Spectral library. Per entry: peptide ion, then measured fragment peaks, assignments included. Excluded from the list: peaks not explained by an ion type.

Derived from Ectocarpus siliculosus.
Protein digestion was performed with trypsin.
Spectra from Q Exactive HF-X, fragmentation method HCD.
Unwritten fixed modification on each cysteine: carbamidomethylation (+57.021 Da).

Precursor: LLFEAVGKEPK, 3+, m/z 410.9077
{86.097, 100} <imm(L/I)>,
{120.081, 73} <imm(F)>,
{129.102, 19} <y1-18>,
{147.113, 10} <y1>,
{199.181, 37} <a2>,
{226.155, 6} <y2-18>,
{227.176, 8} <b2>,
{244.166, 28} <y2>,
{348.155, 12} <int(FEA)>,
{355.197, 6} <y3-18>,
{420.234, 6} <y8-18^2>,
{485.277, 15} <b4-18>,
{502.776, 10} <y9^2>,
{558.325, 17} <y5>,
{657.393, 8} <y6>,
{728.430, 21} <y7>,
{857.472, 9} <y8>
Confidence: very high, 99%